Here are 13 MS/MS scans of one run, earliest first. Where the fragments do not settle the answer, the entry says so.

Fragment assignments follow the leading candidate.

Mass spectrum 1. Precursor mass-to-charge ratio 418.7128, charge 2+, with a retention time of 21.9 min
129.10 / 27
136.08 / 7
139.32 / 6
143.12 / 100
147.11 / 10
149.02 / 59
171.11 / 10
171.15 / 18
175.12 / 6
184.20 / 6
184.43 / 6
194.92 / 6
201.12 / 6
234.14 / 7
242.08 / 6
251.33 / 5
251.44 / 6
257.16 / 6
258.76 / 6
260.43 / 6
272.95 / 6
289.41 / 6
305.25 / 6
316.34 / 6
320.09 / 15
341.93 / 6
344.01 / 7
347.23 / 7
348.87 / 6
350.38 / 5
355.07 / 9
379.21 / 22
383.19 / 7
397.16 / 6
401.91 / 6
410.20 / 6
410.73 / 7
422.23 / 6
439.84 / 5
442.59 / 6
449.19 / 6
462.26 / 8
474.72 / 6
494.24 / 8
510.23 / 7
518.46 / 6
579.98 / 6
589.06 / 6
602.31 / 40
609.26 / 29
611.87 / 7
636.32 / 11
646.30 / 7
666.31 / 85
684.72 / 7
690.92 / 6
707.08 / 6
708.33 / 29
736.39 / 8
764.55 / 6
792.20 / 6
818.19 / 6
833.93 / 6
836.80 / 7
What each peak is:
y1 147.11
y2 234.14
y3 347.23
y4 462.26
y6 666.31
y7^2 383.19
b2 171.11
y1-H2O 129.10
y6-CH4SO 602.31
a2 143.12
parent-NH3^2 410.20
GM[Oxidation]D internal 320.09
Candidates, best first:
  AVGM[Oxidation]DLSK [90%]
Calculated mass: 835.4110 Da | Share of listed intensity explained: 41% | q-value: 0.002 | From protein: tyrosine--tRNA ligase (CHLRE_03g145727v5, A0A2K3DVA7) | Neutral mass: 835.411 Da | Stretches of unproven order: G3-M4

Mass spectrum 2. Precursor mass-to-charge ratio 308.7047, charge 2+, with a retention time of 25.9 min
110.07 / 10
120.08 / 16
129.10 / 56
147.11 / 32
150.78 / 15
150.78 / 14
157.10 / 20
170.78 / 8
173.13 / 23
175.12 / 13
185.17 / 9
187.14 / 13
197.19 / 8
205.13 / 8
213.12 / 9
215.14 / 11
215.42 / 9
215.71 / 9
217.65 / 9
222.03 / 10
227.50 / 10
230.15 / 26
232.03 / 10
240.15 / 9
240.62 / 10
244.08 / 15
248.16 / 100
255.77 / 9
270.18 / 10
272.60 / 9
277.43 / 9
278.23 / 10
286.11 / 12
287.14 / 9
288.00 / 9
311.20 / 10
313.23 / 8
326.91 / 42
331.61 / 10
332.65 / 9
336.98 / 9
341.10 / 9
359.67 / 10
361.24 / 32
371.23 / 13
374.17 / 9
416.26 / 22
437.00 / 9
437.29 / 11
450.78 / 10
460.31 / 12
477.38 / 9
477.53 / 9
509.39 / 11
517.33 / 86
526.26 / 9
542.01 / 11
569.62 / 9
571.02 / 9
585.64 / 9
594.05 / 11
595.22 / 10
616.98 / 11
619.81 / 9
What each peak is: no assignments
Candidates, best first: unidentified
Neutral mass: 615.395 Da

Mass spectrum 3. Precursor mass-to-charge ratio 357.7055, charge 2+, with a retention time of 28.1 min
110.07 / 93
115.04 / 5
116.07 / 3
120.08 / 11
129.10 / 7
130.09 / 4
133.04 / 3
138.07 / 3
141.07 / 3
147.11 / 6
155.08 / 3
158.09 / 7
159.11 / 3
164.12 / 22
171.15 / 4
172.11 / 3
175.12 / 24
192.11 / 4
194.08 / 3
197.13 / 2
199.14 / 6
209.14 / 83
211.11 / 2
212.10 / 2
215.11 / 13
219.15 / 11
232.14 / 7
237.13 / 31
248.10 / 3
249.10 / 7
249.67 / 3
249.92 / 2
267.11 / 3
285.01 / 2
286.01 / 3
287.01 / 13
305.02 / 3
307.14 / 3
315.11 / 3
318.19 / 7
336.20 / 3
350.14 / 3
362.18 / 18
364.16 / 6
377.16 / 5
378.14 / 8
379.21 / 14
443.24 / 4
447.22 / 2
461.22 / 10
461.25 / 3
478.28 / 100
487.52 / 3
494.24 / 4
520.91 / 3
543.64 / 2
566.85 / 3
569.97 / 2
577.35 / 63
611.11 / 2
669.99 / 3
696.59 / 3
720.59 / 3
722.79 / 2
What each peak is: no assignments
Candidates, best first: no confident match
Neutral mass: 713.396 Da

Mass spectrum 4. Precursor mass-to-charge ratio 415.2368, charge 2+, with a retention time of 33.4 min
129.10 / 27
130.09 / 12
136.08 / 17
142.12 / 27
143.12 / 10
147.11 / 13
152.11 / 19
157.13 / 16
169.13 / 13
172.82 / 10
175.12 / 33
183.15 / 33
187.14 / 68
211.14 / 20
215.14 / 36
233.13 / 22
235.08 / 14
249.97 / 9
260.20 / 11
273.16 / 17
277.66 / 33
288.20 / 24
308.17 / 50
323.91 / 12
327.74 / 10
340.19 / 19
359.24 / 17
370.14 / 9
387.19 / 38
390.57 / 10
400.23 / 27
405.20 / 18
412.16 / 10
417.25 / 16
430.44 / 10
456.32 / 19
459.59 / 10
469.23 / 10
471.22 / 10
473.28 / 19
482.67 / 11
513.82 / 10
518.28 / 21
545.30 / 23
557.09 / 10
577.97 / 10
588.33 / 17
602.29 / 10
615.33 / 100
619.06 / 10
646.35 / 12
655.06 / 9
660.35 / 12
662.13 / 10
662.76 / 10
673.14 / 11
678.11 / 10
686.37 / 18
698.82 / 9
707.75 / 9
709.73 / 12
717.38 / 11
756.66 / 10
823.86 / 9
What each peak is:
y1 147.11
y3 405.20
y4 518.28
y5 615.33
y5^2 308.17
b2 215.14
y1-H2O 129.10
y1-NH3 130.09
y3-H2O 387.19
a2 187.14
PIE internal 340.19
PIEE internal 469.23
Candidates, best first:
  LTPIEEK [40%]
Neutral mass: 828.459 Da

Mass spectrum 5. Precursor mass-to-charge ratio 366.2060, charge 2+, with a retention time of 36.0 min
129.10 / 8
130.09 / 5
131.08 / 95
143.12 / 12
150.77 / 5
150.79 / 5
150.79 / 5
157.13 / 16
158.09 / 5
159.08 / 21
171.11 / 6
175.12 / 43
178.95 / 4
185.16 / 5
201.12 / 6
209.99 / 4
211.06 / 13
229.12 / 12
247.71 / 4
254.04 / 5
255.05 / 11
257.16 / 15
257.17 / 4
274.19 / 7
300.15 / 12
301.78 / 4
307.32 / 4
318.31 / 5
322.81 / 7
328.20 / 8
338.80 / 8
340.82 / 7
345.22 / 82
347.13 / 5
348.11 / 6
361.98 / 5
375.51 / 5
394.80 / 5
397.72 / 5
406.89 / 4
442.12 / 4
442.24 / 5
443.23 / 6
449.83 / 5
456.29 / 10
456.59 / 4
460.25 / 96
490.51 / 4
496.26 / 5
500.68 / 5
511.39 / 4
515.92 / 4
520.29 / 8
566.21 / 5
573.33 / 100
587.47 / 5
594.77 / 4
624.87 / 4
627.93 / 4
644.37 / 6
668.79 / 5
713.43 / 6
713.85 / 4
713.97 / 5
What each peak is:
y1 175.12
y2 274.19
y3 345.22
y4 460.25
y5 573.33
y6 644.37
b2 159.08
y1-NH3 158.09
y2-NH3 257.16
y3-NH3 328.20
y4-H2O 442.24
y4-NH3 443.23
a2 131.08
AV-CO internal 143.12
AV internal 171.11
LD-CO internal 201.12
LD internal 229.12
ALD internal 300.15
Candidates, best first:
  SALDAVR [98%]
Calculated mass: 730.3974 Da | Share of listed intensity explained: 67% | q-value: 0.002 | Neutral mass: 730.397 Da | Stretches of unproven order: none

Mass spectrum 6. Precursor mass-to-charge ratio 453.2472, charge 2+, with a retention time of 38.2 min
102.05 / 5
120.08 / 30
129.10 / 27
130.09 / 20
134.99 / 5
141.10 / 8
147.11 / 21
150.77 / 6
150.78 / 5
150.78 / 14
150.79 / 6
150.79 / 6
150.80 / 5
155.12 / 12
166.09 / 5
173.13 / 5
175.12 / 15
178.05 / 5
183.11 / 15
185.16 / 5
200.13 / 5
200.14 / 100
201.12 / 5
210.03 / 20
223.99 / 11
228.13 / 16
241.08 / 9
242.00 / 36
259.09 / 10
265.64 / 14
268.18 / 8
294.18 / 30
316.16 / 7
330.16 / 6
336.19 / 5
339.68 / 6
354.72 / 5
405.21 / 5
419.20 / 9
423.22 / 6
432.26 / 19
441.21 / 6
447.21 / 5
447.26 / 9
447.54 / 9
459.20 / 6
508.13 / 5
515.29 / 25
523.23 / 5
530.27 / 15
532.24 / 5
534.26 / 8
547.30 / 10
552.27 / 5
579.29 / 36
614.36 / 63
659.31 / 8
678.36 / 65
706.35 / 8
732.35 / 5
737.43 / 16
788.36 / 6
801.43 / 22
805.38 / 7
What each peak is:
y1 175.12
y4 432.26
y5 579.29
y6 678.36
y6^2 339.68
b2 228.13
y5-CH4SO 515.29
y6-CH4SO 614.36
a2 200.14
Candidates, best first:
  NIVM[Oxidation]ASVR [65%]
Neutral mass: 904.480 Da
Another precursor seems to contribute: KRFDEEEEFK/3 at m/z 452.89, with y1 147.11, y2 294.18, y3 423.22, b4 547.30, y4 552.27, b6 805.38

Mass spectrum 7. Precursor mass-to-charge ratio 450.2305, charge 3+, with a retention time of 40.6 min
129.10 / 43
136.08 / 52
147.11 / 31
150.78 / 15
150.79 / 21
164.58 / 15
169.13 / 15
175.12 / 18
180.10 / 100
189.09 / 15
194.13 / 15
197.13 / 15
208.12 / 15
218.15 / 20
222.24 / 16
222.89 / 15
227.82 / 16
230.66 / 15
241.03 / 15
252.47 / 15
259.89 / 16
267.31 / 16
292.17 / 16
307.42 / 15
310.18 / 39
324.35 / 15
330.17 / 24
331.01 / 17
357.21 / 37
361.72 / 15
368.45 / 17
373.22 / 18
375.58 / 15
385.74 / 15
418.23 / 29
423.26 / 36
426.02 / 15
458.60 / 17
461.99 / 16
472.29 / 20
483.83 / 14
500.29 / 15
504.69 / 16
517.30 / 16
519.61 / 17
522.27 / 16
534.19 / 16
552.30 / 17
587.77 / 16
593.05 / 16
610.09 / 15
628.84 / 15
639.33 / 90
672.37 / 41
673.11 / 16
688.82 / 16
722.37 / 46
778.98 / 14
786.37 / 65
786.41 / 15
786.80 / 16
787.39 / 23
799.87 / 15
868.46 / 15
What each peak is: no assignments
Candidates, best first: no confident match
Neutral mass: 1347.670 Da

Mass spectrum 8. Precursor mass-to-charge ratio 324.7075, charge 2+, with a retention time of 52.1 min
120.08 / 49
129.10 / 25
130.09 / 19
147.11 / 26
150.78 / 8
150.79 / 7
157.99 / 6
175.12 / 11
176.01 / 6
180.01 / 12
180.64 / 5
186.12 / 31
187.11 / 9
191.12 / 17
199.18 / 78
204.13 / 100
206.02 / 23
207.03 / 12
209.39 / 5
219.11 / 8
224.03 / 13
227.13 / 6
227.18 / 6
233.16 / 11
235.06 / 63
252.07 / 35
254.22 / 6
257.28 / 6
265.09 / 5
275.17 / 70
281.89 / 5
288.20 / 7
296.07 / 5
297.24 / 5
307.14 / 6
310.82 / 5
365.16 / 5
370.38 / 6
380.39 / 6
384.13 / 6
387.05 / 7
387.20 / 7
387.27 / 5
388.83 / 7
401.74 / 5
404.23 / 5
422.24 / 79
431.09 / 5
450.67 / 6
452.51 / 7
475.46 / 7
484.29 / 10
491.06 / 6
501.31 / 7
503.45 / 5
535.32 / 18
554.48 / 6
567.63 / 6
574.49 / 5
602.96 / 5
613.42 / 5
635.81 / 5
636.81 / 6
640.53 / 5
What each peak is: no assignments
Candidates, best first: not identified
Neutral mass: 647.400 Da

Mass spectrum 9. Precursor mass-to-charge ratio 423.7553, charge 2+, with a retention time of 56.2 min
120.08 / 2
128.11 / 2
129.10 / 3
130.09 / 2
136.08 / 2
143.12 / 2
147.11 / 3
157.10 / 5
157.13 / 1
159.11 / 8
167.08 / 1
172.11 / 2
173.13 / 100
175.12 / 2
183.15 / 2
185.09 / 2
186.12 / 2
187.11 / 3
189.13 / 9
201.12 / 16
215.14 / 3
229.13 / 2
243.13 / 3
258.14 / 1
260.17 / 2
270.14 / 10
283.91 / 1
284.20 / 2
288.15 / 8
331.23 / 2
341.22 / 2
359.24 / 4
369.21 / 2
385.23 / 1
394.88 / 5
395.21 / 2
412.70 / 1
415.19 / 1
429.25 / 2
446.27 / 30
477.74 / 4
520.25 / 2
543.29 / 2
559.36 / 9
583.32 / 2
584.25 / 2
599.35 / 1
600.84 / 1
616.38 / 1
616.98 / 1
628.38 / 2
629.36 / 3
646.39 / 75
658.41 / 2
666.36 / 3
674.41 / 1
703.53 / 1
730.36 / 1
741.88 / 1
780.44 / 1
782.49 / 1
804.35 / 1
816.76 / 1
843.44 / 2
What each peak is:
y1 175.12
y4 446.27
y5 559.36
y6 646.39
b2 201.12
b3 288.15
y4-NH3 429.25
y6-H2O 628.38
y6-NH3 629.36
b3-H2O 270.14
a2 173.13
Candidates, best first:
  LSSLLASR [60%]
Neutral mass: 845.496 Da

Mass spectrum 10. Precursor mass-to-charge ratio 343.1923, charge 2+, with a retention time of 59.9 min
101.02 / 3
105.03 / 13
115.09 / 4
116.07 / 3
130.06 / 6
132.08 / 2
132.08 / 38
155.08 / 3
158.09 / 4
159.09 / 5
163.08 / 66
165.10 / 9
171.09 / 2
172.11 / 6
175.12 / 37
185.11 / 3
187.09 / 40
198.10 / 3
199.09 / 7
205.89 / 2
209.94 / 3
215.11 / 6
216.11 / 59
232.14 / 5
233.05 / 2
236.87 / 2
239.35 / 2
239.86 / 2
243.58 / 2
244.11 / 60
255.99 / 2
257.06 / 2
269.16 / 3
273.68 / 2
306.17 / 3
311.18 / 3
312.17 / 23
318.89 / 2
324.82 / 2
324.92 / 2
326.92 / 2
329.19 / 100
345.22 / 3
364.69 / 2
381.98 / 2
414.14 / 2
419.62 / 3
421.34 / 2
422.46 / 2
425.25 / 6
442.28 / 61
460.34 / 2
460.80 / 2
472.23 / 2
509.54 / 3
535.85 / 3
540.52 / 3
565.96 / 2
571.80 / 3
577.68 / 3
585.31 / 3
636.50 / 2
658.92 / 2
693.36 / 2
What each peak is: no assignments
Candidates, best first: not identified
Neutral mass: 684.370 Da

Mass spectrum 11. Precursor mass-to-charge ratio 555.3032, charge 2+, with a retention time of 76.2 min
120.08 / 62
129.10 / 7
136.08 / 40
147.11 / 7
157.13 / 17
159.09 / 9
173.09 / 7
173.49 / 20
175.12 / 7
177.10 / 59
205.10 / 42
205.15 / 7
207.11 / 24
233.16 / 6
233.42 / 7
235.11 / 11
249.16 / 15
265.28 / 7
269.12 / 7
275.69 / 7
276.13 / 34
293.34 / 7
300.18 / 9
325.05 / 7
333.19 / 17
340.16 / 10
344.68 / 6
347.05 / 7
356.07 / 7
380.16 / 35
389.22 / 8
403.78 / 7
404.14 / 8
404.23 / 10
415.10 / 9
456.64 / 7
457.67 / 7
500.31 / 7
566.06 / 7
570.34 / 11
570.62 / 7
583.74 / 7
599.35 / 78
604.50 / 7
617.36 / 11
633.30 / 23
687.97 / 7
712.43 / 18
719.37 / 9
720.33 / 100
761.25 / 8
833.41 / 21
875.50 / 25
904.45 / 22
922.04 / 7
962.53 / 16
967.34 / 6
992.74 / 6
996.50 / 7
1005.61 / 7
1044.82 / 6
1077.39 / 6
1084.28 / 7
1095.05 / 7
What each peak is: no assignments
Candidates, best first: not identified
Neutral mass: 1108.592 Da

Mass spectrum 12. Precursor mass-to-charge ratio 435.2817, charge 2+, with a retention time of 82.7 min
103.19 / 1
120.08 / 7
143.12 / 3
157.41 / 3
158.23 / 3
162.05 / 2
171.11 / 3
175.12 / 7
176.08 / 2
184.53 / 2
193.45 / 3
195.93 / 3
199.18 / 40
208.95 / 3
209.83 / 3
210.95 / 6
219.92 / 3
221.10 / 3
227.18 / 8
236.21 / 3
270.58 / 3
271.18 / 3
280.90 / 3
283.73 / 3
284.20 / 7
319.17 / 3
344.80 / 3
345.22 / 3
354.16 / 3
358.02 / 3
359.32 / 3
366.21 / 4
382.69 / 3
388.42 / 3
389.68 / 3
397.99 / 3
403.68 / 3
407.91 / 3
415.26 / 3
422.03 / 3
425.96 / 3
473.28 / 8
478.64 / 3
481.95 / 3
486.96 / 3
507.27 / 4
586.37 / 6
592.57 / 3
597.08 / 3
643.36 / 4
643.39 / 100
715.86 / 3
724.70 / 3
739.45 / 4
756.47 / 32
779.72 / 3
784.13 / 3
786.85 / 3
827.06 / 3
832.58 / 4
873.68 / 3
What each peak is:
y1 175.12
y3 345.22
y4 473.28
y5 586.37
y6 643.39
y7 756.47
b2 227.18
b3 284.20
y2-NH3 271.18
y7-NH3 739.45
a2 199.18
LG-CO internal 143.12
LG internal 171.11
Candidates, best first:
  ILGLQGLR [95%]
Calculated mass: 868.5494 Da | Share of listed intensity explained: 59% | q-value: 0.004 | From protein: Protein phosphatase 1 regulatory subunit 7 (CHLRE_05g234655v5, A8JDZ2) | Neutral mass: 868.549 Da | Stretches of unproven order: G6-L7

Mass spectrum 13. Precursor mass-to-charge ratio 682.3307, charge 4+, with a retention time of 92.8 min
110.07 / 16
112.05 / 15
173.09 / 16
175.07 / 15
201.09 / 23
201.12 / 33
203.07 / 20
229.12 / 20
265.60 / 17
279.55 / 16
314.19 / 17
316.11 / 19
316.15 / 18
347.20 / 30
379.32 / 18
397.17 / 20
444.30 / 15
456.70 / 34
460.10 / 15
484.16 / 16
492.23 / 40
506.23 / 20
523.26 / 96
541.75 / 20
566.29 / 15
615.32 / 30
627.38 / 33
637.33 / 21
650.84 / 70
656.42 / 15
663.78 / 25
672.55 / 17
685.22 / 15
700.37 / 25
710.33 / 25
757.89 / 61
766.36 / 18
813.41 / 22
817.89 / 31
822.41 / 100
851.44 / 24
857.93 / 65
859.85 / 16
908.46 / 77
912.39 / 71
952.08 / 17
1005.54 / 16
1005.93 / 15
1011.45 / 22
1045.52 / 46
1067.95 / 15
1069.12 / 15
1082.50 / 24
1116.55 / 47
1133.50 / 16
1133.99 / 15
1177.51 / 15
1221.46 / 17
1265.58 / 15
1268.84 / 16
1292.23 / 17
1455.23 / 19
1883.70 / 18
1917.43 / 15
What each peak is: no assignments
Candidates, best first: none found
Neutral mass: 2725.294 Da

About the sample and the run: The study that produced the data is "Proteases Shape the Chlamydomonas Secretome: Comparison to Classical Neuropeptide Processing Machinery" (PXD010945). The sample analysed here came from Chlamydomonas reinhardtii. Recorded for this sample: material: soluble secretome of mating gametes; extract: SDS-PAGE gel slice, tryptic digest. Proteins were proteolysed with trypsin. The mass spectrometer used for acquisition was Orbitrap Fusion.